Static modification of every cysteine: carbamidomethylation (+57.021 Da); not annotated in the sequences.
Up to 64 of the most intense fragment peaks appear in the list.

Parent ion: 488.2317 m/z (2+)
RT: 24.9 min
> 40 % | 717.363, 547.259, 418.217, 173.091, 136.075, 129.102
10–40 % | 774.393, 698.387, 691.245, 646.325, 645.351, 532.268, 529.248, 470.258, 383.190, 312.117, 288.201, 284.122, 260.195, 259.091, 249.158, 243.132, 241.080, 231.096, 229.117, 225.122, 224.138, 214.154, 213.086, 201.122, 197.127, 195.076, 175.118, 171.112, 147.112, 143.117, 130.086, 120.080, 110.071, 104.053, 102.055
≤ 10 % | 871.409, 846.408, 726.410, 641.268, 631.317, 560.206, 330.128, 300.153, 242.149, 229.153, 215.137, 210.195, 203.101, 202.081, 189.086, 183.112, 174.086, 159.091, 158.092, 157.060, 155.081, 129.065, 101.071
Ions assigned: {"y1": 175.118, "y3": 418.217, "y4": 547.259, "y5": 646.325, "y6": 717.363, "y7": 846.408, "b2": 259.091, "b3": 330.128, "y1-NH3": 158.092, "y4-H2O": 529.248, "b2-H2O": 241.080, "b3-H2O": 312.117, "a1": 102.055, "a2": 231.096, "int. EAV": 300.153, "imm W": 159.091}
Proposed sequence: EEAVEGWR - almost certain
Calculated mass: 974.4458 Da; Error: +3.2 ppm; Intensity explained: 40%; Bonds covered: 6 of 7; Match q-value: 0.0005; Source protein: guanylate kinase (LOC116288068, A0A6P8H575); Residues: 456-463; Order not shown by the fragments: G6-W7

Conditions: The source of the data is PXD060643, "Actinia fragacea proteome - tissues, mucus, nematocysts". Biological source: Actinia fragacea. Conditions of this sample: extract: SDT buffer protein extract, trypsin digest. Enzyme used for proteolysis: trypsin. Measurements were performed with Q Exactive HF as the instrument.